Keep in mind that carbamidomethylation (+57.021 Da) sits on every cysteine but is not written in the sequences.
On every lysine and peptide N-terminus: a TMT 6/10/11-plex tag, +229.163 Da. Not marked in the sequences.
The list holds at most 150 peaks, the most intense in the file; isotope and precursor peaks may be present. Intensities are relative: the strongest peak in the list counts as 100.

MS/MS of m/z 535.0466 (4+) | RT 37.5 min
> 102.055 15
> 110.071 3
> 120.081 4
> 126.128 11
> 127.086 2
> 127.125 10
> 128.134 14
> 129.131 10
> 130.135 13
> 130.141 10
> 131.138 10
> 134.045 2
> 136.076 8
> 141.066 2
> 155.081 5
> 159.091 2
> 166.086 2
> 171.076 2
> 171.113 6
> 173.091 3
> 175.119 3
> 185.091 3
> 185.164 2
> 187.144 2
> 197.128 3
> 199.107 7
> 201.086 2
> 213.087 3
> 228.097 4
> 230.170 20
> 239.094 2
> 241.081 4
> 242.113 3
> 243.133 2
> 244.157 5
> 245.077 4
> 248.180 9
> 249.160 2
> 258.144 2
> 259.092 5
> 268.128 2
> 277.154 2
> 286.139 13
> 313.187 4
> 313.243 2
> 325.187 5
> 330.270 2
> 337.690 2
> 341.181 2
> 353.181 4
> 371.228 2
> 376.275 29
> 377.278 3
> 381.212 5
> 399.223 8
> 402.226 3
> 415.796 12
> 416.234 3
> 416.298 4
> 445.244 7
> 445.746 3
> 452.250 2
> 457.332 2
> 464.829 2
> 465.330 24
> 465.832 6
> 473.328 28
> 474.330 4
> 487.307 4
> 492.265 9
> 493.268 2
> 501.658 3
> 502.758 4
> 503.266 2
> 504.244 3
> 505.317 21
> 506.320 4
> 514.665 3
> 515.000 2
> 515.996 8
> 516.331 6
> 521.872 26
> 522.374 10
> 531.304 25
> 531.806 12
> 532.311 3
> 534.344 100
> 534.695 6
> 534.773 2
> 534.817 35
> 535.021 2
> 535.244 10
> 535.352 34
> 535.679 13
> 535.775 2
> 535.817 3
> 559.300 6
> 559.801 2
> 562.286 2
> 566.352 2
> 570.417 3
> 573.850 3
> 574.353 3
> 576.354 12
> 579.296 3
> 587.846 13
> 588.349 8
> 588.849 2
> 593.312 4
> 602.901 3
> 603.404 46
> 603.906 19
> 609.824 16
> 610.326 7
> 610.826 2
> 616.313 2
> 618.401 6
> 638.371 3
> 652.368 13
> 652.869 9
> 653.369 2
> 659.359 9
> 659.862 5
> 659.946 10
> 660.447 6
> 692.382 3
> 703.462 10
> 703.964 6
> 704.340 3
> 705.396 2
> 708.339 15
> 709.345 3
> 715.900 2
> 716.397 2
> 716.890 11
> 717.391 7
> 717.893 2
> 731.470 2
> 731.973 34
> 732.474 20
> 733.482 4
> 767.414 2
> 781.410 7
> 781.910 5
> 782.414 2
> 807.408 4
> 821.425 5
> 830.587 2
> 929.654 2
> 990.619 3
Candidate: FDPDKLEEEAEK
Conf.: 99%
Modifications: only the fixed ones
Mass error: +0.7 ppm
Explained intensity: 29%
Bond coverage: 9 of 11
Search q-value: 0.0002
Source protein: Glycine--tRNA ligase beta subunit (glyS, A0A6M4X901)
Residues: 604-615
Species: Oceanidesulfovibrio marinus
Precursor neutral mass: 2136.157 Da
Matched peaks: immonium E = 102.055 | immonium F = 120.081 | reporter = 126.128 | reporter = 127.125 | reporter = 128.134 | reporter = 129.131 | reporter = 130.135 | reporter = 130.141 | reporter = 131.138 | tag ion = 230.170 | y(2)-H2O++ = 244.157 | y(1)+ = 376.275 | y(1)+ 13C = 377.278 | y(2)-H2O+ = 487.307 | b(2)+ = 492.265 | b(2)+ 13C = 493.268 | y(2)+ = 505.317 | y(2)+ 13C = 506.320 | b(5)++ = 531.304 | b(5)++ 13C = 531.806 | b(5)++ 13C2 = 532.311 | y(3)+ = 576.354 | b(6)++ = 587.846 | b(6)++ 13C = 588.349 | b(6)++ 13C2 = 588.849 | b(7)++ = 652.368 | b(7)++ 13C = 652.869 | b(7)++ 13C2 = 653.369 | b(4)+ = 704.340 | y(4)+ = 705.396 | b(8)++ = 716.890 | b(8)++ 13C = 717.391 | b(8)++ 13C2 = 717.893 | b(9)++ = 781.410 | b(9)++ 13C = 781.910 | b(9)++ 13C2 = 782.414

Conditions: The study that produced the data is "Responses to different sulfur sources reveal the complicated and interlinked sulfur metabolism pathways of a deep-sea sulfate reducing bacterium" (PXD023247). Source species: Oceanidesulfovibrio marinus. Conditions of this sample: run type: fraction series; strain: CS1; material: cells. The proteins underwent trypsin digestion. Instrument and fragmentation method: Q Exactive Plus, HCD.